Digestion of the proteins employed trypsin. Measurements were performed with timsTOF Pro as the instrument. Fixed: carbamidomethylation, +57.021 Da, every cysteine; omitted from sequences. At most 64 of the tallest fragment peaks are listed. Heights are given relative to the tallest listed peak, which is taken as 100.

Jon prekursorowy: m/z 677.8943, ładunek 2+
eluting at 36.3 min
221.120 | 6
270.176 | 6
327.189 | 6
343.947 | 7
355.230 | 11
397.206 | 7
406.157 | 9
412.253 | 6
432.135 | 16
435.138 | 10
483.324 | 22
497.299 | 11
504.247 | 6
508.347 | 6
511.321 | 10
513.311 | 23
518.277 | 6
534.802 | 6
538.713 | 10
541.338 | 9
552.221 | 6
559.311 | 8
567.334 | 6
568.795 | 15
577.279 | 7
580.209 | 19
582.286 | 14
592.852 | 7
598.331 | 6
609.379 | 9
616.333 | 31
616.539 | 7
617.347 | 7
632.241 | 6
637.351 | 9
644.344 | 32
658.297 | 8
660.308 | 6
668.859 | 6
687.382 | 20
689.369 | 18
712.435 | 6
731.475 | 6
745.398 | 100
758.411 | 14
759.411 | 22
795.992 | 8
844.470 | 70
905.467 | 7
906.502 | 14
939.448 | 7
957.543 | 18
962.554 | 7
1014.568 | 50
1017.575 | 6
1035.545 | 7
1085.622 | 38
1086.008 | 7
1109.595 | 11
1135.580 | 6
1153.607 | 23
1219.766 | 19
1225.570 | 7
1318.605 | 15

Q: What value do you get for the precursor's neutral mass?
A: 1353.774 Da, from (m/z − 1.00728) × 2.

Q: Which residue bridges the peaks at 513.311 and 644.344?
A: The observed gap, 131.033, agrees with the residue mass of methionine (M), 131.040.

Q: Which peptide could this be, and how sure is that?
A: GLVAGLVTMGLPAR [high]

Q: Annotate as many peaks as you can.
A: 270.176 [b3] | 483.324 [a6] | 511.321 [b6] | 513.311 [y5] | 534.802 [y11-NH3(2+)] | 592.852 [y12(2+)] | 644.344 [y6] | 745.398 [y7] | 844.470 [y8] | 957.543 [y9] | 1014.568 [y10] | 1085.622 [y11]

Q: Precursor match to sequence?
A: The m/z calculates to 677.8974, so the error is -4.6 ppm.

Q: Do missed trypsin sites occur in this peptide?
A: None were missed.

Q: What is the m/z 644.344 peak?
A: Identity of m/z 644.344: y6 - the last 6 residues (MGLPAR), charge 1+.

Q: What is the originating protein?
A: PPM-type phosphatase domain-containing protein (PDIGIT_LOCUS12939, A0A9W4UPK7), residues 577 to 590.